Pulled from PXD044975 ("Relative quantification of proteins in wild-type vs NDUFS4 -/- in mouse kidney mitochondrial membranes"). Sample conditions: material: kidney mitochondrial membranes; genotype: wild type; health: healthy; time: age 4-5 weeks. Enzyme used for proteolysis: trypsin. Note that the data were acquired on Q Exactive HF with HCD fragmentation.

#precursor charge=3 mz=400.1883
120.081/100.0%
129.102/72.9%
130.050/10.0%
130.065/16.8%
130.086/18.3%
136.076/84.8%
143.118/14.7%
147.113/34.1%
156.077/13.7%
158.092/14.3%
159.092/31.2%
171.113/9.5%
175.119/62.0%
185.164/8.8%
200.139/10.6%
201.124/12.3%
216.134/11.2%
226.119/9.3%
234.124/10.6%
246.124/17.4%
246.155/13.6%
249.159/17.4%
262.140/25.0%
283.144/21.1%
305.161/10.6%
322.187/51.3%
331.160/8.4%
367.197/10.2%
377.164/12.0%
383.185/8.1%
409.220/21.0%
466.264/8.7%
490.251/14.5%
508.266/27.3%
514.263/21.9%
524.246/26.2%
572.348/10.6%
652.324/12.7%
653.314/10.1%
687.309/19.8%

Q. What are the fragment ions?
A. 120.081 -> imm. F | 158.092 -> y1-NH3 | 159.092 -> imm. W | 175.119 -> y1 | 216.134 -> b2 | 246.124 -> y3-NH3 2+ | 305.161 -> y2-NH3 | 322.187 -> y2 | 331.160 -> b3 | 508.266 -> y3 | 652.324 -> y5

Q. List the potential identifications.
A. SKDSEGSWFR (0.99)

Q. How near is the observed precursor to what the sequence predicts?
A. That is an error of +1.3 ppm, since the calculated m/z is 400.1878.